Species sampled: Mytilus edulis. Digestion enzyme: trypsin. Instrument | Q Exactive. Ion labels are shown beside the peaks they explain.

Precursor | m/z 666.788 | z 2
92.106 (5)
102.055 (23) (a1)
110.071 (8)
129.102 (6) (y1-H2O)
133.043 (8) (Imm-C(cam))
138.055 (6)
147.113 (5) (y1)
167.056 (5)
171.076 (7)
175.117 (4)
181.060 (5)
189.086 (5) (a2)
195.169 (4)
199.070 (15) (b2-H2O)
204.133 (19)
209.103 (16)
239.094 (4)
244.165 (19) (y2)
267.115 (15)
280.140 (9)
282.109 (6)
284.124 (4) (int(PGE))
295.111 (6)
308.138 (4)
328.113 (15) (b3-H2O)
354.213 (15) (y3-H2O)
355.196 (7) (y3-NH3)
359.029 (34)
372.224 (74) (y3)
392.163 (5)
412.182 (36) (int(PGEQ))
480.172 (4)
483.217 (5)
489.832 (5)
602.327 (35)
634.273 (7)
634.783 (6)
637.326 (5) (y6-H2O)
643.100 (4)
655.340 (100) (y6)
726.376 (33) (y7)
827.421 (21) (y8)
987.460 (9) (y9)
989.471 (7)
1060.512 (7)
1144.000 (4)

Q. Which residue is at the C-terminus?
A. Lysine, K.

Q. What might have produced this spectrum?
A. ESEC[+57.0215]TAPGEQPK - 99%

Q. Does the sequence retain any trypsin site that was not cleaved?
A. Count: 0.

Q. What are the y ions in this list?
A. y1, y2, y3, y6, y7, y8 and y9.